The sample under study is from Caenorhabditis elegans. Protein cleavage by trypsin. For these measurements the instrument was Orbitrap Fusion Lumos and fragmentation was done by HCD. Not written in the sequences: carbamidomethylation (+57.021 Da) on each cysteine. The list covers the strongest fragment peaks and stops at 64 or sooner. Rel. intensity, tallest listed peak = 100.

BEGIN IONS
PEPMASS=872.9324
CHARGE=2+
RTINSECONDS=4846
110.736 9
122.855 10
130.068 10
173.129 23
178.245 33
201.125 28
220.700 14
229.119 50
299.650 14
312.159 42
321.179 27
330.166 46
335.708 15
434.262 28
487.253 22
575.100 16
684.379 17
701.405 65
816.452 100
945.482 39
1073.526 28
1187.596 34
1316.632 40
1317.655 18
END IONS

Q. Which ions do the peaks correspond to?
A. [(321.179, "y3 +SSK"), (434.262, "y4 +L"), (816.452, "y8"), (945.482, "y9 +E"), (1187.596, "y11 +NQ"), (1316.632, "y12 +E"), (229.119, "b2 +VE"), (330.166, "b3 +T"), (312.159, "b3-H2O"), (201.125, "a2")]

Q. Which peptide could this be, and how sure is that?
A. VETVENQEPDAVLSSK
Match confidence: very high

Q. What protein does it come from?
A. Nuclear pore complex protein npp-16 (npp-16, Q7K6X4), residues 383 to 398.

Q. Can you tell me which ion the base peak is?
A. m/z 816.452 is identified as y8, representing the last 8 residues (PDAVLSSK), charge 1+.

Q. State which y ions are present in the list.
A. y3, y4, y8, y9, y11 and y12.

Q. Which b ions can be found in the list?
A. b2 and b3.